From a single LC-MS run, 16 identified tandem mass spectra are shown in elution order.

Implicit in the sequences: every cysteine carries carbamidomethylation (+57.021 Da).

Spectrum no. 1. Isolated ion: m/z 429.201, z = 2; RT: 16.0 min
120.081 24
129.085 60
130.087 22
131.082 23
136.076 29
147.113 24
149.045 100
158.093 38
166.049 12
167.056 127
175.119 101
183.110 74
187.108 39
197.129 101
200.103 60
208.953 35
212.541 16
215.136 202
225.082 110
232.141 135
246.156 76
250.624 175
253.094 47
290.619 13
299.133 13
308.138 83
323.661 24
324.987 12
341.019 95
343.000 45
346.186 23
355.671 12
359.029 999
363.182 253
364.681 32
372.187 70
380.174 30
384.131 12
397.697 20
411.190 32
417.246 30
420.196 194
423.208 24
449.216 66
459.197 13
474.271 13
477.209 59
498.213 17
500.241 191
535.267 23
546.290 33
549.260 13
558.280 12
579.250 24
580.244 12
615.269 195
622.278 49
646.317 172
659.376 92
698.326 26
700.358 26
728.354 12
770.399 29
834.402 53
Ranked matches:
1. ELDHMGR - confident, 99%
Mods: none; Formula: C34H56N12O12S; Theoretical neutral mass: 856.3861 Da; Intensity explained: 31%
What each peak is: y_1-NH3 at 158.093 | y_1 at 175.119 | y_2 at 232.141 | y_4 2+ at 250.624 | y_5-H2O 2+ at 299.133 | y_5 2+ at 308.138 | y_6-H2O 2+ at 355.671 | y_3 at 363.182 | y_6 2+ at 364.681 | p-H2O 2+ at 420.196 | b_4-H2O at 477.209 | y_4 at 500.241 | y_5 at 615.269 | y_6 at 728.354

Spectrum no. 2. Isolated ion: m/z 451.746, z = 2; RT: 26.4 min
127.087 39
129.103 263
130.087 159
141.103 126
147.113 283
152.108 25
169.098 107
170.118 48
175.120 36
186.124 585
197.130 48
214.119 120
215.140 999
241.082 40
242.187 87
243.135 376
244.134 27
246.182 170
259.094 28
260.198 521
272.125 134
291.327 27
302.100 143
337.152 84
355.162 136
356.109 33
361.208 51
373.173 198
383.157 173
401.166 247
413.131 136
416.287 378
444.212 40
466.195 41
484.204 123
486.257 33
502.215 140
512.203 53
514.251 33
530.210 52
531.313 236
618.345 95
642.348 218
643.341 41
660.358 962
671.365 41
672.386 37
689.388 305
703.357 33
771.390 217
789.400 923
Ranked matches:
1. LEEDGVIK - confident, 99%
Mods: none; Formula: C39H67N9O15; Theoretical neutral mass: 901.4757 Da; Intensity explained: 66%
What each peak is: y_1-H2O at 129.103 | y_1-NH3 at 130.087 | y_1 at 147.113 | a_2 at 215.140 | internal-EE-H2O at 241.082 | y_2-H2O at 242.187 | b_2 at 243.135 | internal-EE at 259.094 | y_2 at 260.198 | internal-DGV at 272.125 | internal-EDG at 302.100 | internal-EDGV at 401.166 | y_4 at 416.287 | y_5 at 531.313 | y_6-H2O at 642.348 | y_6 at 660.358 | y_7-H2O at 771.390 | y_7 at 789.400

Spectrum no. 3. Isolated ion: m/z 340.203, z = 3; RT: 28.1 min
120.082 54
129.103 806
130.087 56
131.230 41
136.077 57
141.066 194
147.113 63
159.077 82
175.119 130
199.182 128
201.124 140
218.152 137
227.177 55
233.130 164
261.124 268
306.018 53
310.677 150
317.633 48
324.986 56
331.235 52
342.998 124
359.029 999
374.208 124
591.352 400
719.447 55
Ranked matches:
1. ADLKPYIAK - confident, 99%
Mods: none; Formula: C48H79N11O13; Theoretical neutral mass: 1017.5859 Da; Intensity explained: 44%
What each peak is: y_1-H2O at 129.103 | y_1-NH3 at 130.087 | Imm-Y at 136.077 | y_1 at 147.113 | a_2 at 159.077 | y_2-NH3 at 201.124 | y_2 at 218.152 | y_3 at 331.235 | internal-PYI at 374.208 | y_5 at 591.352 | y_6 at 719.447

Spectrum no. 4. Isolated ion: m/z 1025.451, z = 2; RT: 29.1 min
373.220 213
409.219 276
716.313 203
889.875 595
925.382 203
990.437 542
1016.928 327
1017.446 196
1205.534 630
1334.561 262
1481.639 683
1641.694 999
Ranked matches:
1. SLAHCFENTGQSCNAPTR - probable, 90%
Mods: only the fixed ones; Formula: C82H128N28O30S2; Theoretical neutral mass: 2048.8793 Da; Intensity explained: 96%
What each peak is: y_3 at 373.220 | b_4 at 409.219 | b_6 at 716.313 | y_15 2+ at 889.875 | y_16 2+ at 925.382 | y_9 at 990.437 | p-NH3 2+ at 1016.928 | y_11 at 1205.534 | y_12 at 1334.561 | y_13 at 1481.639 | y_14 at 1641.694

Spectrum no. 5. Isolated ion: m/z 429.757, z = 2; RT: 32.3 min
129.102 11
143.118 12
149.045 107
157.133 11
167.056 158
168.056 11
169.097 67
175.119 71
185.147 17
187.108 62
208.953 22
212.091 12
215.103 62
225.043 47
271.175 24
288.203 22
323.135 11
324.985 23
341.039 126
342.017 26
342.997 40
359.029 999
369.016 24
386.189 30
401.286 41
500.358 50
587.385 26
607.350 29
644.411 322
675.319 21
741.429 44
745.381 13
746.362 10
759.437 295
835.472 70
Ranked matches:
1. VDGSVIIR - confident, 99%
Mods: none; Formula: C37H67N11O12; Theoretical neutral mass: 857.4971 Da; Intensity explained: 35%
What each peak is: y_1 at 175.119 | a_2 at 187.108 | b_2 at 215.103 | y_2-NH3 at 271.175 | y_2 at 288.203 | y_3 at 401.286 | y_4 at 500.358 | y_5 at 587.385 | y_6 at 644.411 | y_7-H2O at 741.429 | y_7 at 759.437

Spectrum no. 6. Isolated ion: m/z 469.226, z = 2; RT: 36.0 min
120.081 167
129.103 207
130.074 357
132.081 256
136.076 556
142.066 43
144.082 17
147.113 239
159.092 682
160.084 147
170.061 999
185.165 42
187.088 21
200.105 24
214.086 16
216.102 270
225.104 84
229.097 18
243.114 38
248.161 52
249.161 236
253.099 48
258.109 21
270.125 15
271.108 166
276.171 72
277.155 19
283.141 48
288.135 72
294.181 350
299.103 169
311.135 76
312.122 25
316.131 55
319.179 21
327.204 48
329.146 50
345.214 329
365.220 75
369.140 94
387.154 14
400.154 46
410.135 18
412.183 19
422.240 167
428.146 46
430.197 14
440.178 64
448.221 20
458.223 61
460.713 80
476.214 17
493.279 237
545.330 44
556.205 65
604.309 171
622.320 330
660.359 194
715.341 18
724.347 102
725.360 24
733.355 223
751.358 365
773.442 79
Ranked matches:
1. WEEAGAFK - confident, 99%
Mods: none; Formula: C44H60N10O13; Theoretical neutral mass: 936.4341 Da; Intensity explained: 42%
What each peak is: Imm-F at 120.081 | y_1-H2O at 129.103 | y_1 at 147.113 | Imm-W at 159.092 | internal-AGA at 200.105 | internal-EAG at 258.109 | y_2-H2O at 276.171 | y_2-NH3 at 277.155 | a_2 at 288.135 | y_2 at 294.181 | b_2 at 316.131 | internal-EAGA at 329.146 | y_3 at 365.220 | internal-EEAG at 387.154 | y_4 at 422.240 | p-NH3 2+ at 460.713 | y_5 at 493.279 | y_6-H2O at 604.309 | y_6 at 622.320 | y_7-H2O at 733.355 | y_7 at 751.358
Further peaks fit a co-eluting peptide: YLDSLPTK, charge 2, m/z 468.76; its peaks: y_2 at 248.161 | y_3 at 345.214 | y_5 at 545.330 | y_6 at 660.359 | y_7 at 773.442

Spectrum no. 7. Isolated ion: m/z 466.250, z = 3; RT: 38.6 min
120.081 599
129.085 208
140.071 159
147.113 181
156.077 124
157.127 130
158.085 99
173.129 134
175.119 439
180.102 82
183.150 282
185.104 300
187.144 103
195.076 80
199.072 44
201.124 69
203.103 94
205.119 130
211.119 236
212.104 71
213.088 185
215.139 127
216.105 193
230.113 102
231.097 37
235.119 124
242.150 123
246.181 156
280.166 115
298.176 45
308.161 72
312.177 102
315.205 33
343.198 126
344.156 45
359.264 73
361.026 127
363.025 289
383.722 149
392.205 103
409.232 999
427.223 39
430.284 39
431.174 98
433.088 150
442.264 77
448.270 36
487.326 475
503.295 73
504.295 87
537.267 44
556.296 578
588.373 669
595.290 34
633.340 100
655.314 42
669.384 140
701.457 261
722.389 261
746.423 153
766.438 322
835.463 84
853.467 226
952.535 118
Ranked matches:
1. TNQTVSPLFPHR - confident, 98%
Mods: none; Formula: C62H97N19O18; Theoretical neutral mass: 1395.7259 Da; Intensity explained: 39%
What each peak is: Imm-F at 120.081 | y_1 at 175.119 | b_2-NH3 at 199.072 | y_3 2+ at 205.119 | internal-SPL-H2O at 280.166 | internal-SPL at 298.176 | y_2 at 312.177 | b_3 at 344.156 | y_6 2+ at 383.722 | y_3-NH3 at 392.205 | y_3 at 409.232 | y_4 at 556.296 | y_5 at 669.384 | y_6 at 766.438 | y_7-H2O at 835.463 | y_7 at 853.467 | y_8 at 952.535

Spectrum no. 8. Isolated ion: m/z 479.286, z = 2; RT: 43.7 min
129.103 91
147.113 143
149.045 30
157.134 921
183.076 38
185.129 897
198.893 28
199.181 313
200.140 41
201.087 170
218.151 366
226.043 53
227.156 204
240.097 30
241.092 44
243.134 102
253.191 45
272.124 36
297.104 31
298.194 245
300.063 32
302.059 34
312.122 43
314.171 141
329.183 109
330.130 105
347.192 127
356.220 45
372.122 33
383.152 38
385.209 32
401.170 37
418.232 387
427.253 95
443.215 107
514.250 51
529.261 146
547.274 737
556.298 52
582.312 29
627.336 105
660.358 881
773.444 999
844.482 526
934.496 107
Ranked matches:
1. LALLEAEAK - confident, 99%
Mods: none; Formula: C43H76N10O14; Theoretical neutral mass: 956.5542 Da; Intensity explained: 83%
What each peak is: y_1-H2O at 129.103 | y_1 at 147.113 | a_2 at 157.134 | internal-EA-H2O at 183.076 | b_2 at 185.129 | y_2-H2O at 200.140 | internal-EA at 201.087 | y_2 at 218.151 | internal-LE at 243.134 | internal-AEA at 272.124 | internal-EAE-H2O at 312.122 | internal-LEA at 314.171 | y_3-H2O at 329.183 | internal-EAE at 330.130 | y_3 at 347.192 | internal-LLE at 356.220 | internal-EAEA at 401.170 | y_4 at 418.232 | internal-ALLE at 427.253 | internal-LEAE at 443.215 | y_5-H2O at 529.261 | y_5 at 547.274 | y_6 at 660.358 | y_7 at 773.444 | y_8 at 844.482

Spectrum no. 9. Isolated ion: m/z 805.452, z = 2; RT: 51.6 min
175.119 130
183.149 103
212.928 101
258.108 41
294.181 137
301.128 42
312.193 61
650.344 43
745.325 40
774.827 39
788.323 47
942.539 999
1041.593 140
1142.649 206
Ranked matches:
1. AADPITVPQGSIVSVR - probable, 90%
Mods: none; Formula: C70H120N20O23; Theoretical neutral mass: 1608.8835 Da; Intensity explained: 83%
What each peak is: y_1 at 175.119 | b_3 at 258.108 | internal-PIT-H2O at 294.181 | internal-PIT at 312.193 | b_7-H2O at 650.344 | y_9 at 942.539 | y_10 at 1041.593 | y_11 at 1142.649

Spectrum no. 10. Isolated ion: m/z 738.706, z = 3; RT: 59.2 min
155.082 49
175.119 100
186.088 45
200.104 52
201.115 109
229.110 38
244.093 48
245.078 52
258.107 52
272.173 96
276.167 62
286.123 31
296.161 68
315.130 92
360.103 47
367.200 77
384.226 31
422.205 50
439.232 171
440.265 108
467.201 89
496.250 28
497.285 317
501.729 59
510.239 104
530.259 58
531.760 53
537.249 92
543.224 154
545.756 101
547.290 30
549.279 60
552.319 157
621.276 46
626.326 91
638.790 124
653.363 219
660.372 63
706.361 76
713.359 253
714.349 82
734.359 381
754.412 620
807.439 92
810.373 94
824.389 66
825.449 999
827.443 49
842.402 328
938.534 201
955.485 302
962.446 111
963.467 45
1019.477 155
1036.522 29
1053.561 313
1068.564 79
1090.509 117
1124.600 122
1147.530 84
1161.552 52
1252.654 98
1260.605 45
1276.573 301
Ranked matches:
1. ANSGHPGLPMGAADIATTLYTR - confident, 99%
Mods: none; Formula: C95H152N28O31S; Theoretical neutral mass: 2213.0899 Da; Intensity explained: 66%
What each peak is: internal-PG at 155.082 | y_1 at 175.119 | b_2 at 186.088 | internal-GAA at 200.104 | internal-AAD at 258.107 | y_2 at 276.167 | internal-PMG at 286.123 | internal-GAAD at 315.130 | y_3-NH3 at 422.205 | y_3 at 439.232 | b_5 at 467.201 | b_11-NH3 2+ at 501.729 | b_11 2+ at 510.239 | b_12-NH3 2+ at 537.249 | internal-PMGAAD at 543.224 | b_12 2+ at 545.756 | y_4 at 552.319 | b_7 at 621.276 | b_14 2+ at 638.790 | y_5 at 653.363 | a_8 at 706.361 | b_8 at 734.359 | y_6 at 754.412 | y_7-H2O at 807.439 | y_7 at 825.449 | y_8 at 938.534 | b_10 at 962.446 | b_11 at 1019.477 | y_9 at 1053.561 | b_12 at 1090.509 | y_10 at 1124.600 | b_13 at 1161.552 | y_12 at 1252.654 | b_14 at 1276.573

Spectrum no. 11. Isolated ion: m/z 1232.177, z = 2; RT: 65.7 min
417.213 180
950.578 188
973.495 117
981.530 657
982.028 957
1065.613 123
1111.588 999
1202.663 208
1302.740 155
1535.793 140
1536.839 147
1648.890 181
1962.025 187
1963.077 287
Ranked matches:
1. LKPYPTDIYAVHDHLVALIER - probable, 90%
Mods: none; Formula: C115H179N29O31; Theoretical neutral mass: 2462.3322 Da; Intensity explained: 77%
What each peak is: y_8 at 950.578 | y_17 2+ at 981.530 | y_17 2+ iso1 at 982.028 | y_9 at 1065.613 | y_19 2+ at 1111.588 | y_10 at 1202.663 | y_14 at 1648.890 | y_17 at 1962.025

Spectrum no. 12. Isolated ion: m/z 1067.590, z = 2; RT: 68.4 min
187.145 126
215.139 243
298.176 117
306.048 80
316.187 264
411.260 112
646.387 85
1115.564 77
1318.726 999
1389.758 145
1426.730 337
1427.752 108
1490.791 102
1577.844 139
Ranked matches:
1. TLTLQSTAPALVYEEGSLIK - probable, 90%
Mods: none; Formula: C96H160N22O32; Theoretical neutral mass: 2133.1569 Da; Intensity explained: 73%
What each peak is: a_2 at 187.145 | b_2 at 215.139 | b_3-H2O at 298.176 | b_3 at 316.187 | b_4-H2O at 411.260 | y_12 at 1318.726 | y_13 at 1389.758 | y_15 at 1577.844

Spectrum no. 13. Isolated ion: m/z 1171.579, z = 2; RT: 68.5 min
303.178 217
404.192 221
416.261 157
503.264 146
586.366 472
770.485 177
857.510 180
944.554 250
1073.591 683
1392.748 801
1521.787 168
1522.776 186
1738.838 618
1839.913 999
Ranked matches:
1. FAGQVTGCEGYVESSAIGLLAGR - confident, 99%
Mods: only the fixed ones; Formula: C101H160N28O34S; Theoretical neutral mass: 2341.1372 Da; Intensity explained: 78%
What each peak is: y_3 at 303.178 | b_4 at 404.192 | y_4 at 416.261 | b_5 at 503.264 | y_6 at 586.366 | y_8 at 770.485 | y_9 at 857.510 | y_10 at 944.554 | y_11 at 1073.591 | y_14 at 1392.748 | y_15 at 1521.787 | y_17 at 1738.838

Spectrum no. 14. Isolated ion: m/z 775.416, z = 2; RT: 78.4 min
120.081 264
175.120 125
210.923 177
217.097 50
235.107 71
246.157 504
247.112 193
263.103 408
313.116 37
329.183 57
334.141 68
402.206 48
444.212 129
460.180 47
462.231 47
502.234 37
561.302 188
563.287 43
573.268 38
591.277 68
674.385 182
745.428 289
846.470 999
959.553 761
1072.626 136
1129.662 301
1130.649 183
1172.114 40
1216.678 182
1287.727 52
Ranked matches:
1. FDASGLITAIVTDAR - confident, 99%
Mods: none; Formula: C68H112N18O23; Theoretical neutral mass: 1548.8148 Da; Intensity explained: 79%
What each peak is: Imm-F at 120.081 | y_1 at 175.120 | a_2 at 235.107 | y_2 at 246.157 | b_2 at 263.103 | internal-ASGL at 329.183 | b_3 at 334.141 | b_5-H2O at 460.180 | y_4 at 462.231 | y_5 at 561.302 | a_6 at 563.287 | b_6-H2O at 573.268 | b_6 at 591.277 | y_6 at 674.385 | y_7 at 745.428 | y_8 at 846.470 | y_9 at 959.553 | y_11 at 1129.662 | y_13 at 1287.727

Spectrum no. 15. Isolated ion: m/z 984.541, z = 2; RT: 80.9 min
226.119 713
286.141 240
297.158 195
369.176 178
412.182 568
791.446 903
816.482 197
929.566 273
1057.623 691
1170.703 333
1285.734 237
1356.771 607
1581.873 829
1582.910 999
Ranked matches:
1. EGVTPQADLGALVDQLLTK - probable, 90%
Mods: none; Formula: C86H146N22O30; Theoretical neutral mass: 1967.0575 Da; Intensity explained: 86%
What each peak is: internal-PQ at 226.119 | b_3 at 286.141 | internal-PQA at 297.158 | b_4-H2O at 369.176 | internal-PQAD at 412.182 | y_15 2+ at 791.446 | y_7 at 816.482 | y_8 at 929.566 | y_10 at 1057.623 | y_11 at 1170.703 | y_12 at 1285.734 | y_13 at 1356.771 | y_15 at 1581.873

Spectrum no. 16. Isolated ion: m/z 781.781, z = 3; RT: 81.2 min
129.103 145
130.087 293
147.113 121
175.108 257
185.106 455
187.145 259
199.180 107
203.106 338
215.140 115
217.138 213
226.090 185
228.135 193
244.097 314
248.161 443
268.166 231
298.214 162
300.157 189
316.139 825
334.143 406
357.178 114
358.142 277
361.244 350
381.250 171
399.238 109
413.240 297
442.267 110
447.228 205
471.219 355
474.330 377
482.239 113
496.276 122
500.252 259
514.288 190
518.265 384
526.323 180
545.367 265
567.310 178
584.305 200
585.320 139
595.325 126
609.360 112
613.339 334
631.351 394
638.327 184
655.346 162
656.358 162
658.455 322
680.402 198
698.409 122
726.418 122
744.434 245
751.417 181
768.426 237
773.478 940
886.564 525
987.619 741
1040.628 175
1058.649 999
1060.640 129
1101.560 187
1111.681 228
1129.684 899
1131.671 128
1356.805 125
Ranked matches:
1. TTMIALLNENLAATIDLALITK - confident, 99%
Mods: none; Formula: C104H183N25O33S; Theoretical neutral mass: 2342.3131 Da; Intensity explained: 66%
What each peak is: y_1-H2O at 129.103 | y_1-NH3 at 130.087 | y_1 at 147.113 | a_2 at 175.108 | internal-TI-CO at 187.145 | b_2 at 203.106 | internal-TI at 215.140 | internal-LN at 228.135 | y_2 at 248.161 | internal-IAL at 298.214 | internal-DLA at 300.157 | b_3 at 334.143 | internal-LNE at 357.178 | y_3 at 361.244 | internal-IDLA at 413.240 | b_4 at 447.228 | internal-LNEN at 471.219 | y_4 at 474.330 | b_5-H2O at 500.252 | b_5 at 518.265 | y_5 at 545.367 | b_6-H2O at 613.339 | b_6 at 631.351 | y_6 at 658.455 | b_7-H2O at 726.418 | b_7 at 744.434 | y_7 at 773.478 | y_8 at 886.564 | y_9 at 987.619 | y_10 at 1058.649 | b_10 at 1101.560 | y_11-H2O at 1111.681 | y_11 at 1129.684 | y_13 at 1356.805

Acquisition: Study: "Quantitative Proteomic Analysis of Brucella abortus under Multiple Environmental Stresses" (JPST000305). Sample species: Brucella abortus. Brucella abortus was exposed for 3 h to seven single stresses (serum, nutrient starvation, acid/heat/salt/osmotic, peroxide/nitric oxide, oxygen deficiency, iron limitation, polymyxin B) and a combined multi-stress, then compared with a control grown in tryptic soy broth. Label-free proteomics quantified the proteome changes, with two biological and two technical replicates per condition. The sample: strain: 104-M; material: cells. Enzyme used for proteolysis: trypsin. Spectra from Q Exactive.